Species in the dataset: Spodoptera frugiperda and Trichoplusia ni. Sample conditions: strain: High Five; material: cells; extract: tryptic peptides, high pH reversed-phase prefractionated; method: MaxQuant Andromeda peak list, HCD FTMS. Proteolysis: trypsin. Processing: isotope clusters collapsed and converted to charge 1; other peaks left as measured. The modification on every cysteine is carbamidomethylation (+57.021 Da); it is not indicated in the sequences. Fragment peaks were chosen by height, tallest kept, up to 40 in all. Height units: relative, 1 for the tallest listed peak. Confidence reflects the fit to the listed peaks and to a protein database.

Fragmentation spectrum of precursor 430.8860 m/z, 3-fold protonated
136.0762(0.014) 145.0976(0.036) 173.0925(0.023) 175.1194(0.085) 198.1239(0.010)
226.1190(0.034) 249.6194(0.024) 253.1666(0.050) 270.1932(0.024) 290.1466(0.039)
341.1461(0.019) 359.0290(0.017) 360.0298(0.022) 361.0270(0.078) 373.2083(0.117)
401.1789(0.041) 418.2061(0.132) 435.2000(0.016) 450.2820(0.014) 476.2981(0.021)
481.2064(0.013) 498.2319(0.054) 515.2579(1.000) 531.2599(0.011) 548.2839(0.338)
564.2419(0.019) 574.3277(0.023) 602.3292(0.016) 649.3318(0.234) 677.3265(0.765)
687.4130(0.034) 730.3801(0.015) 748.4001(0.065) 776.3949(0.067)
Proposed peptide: IRYDEVPQDR
Confidence: almost certain, 99%
Elemental formula: C55H87N17O19; Error: -0.2 ppm; Intensity explained: 88%; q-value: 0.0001; Taxon: Trichoplusia ni; Order not shown by the fragments: I1-R2, Y3-D4
Assigned peaks: 136.0762 [immonium Y] | 175.1194 [y1] | 198.1239 [int. PQ-CO] | 226.1190 [int. PQ] | 249.6194 [y4-NH3^2+] | 253.1666 [b2-NH3] | 270.1932 [b2] | 290.1466 [y2] | 341.1461 [int. PQD] | 401.1789 [y3-NH3] | 418.2061 [y3] | 435.2000 [int. RYD] | 498.2319 [y4-NH3] | 515.2579 [y4] | 531.2599 [b4-NH3] | 548.2839 [b4] | 564.2419 [int. RYDE] | 649.3318 [a5] | 677.3265 [b5] | 748.4001 [a6] | 776.3949 [b6]